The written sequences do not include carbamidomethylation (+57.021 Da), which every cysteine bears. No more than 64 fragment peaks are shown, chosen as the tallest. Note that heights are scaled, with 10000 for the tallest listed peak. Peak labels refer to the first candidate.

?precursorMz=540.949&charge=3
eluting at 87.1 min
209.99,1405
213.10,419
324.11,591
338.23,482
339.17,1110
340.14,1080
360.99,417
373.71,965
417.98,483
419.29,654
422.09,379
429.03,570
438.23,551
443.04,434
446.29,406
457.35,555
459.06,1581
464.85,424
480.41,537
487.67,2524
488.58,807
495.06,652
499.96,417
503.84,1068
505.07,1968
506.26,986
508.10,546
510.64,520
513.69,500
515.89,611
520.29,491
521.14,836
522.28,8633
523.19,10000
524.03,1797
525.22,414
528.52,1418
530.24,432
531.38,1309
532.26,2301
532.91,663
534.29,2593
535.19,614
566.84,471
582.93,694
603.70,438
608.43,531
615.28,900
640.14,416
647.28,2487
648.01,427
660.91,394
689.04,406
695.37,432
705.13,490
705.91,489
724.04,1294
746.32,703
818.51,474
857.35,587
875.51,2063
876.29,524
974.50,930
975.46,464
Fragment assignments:
419.29: y3 +MIR
534.29: y4 +D
647.28: y5 +I
503.84: y8++ +MEV
213.10: b2 +VL
615.28: b6
974.50: b9 +MEV
487.67: b9++
724.04: b13++
373.71: b7++ or y6++
875.51: y7 or b8
535.19: y4 M+1
975.46: b9 M+1
Interpretation: VLESSVMEVIDMIR
Reliability: very strong
PTMs: none
Calculated monoisotopic mass: 1619.8263 Da
Residues whose order the peaks leave open: V1-L2, E3-V6, M7-V9, M12-I13

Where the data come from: Peptides were produced with trypsin as the protease. Ions fragmented via CID. Expect fragment mass errors of up to 0.5 m/z.